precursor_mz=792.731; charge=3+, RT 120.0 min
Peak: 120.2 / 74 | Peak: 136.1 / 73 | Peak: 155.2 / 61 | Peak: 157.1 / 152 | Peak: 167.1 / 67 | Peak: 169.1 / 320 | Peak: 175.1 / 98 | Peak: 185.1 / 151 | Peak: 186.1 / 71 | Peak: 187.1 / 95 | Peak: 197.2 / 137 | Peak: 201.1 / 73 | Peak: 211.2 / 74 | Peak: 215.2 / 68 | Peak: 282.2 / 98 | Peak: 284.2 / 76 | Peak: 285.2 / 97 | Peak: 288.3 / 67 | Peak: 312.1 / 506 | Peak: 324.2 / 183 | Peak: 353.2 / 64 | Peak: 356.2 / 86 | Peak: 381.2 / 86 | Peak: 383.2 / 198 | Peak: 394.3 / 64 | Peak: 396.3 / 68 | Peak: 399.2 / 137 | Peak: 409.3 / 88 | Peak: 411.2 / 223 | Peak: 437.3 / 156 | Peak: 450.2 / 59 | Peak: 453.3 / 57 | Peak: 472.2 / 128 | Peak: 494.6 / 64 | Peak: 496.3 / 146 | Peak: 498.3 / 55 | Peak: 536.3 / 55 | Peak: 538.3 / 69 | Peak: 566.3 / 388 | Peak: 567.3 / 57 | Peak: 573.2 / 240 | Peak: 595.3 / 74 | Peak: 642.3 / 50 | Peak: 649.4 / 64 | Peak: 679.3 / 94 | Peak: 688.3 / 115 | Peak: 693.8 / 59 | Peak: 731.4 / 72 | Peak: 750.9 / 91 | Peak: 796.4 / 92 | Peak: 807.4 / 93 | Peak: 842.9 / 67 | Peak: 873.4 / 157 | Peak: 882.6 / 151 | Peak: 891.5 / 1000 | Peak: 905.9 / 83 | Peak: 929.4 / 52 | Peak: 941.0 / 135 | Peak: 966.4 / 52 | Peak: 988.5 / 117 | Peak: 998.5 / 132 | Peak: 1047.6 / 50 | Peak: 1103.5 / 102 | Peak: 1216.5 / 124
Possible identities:
1. PSPVDVPAINGILDDGKDTPAER: 90%
Matched intensity: 49%
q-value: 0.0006
Observed mass: 2375.171 Da
Marked peaks: 175.1 (y1) | 472.2 (y4) | 573.2 (y5) | 688.3 (y6) | 873.4 (y8) | 437.3 (y8 2+) | 988.5 (y9) | 1103.5 (y10) | 1216.5 (y11) | 693.8 (y13 2+) | 750.9 (y14 2+) | 807.4 (y15 2+) | 842.9 (y16 2+) | 891.5 (y17 2+) | 941.0 (y18 2+) | 998.5 (y19 2+) | 731.4 (y21 3+) | 185.1 (b2) | 282.2 (b3) | 381.2 (b4) | 496.3 (b5) | 595.3 (b6) | 1047.6 (b11) | 882.6 (y17-H2O 2+) | 167.1 (b2-H2O) | 353.2 (a4) | 157.1 (a2 or y1-H2O)

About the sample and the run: The origin of the sample is Salmonella phage SPN3US. Sample conditions: material: cells; medium: M9CA medium with glucose. Cleavage enzyme: trypsin. Acquisition was done on Orbitrap Fusion Lumos. Fragment tolerance: 0.5 m/z.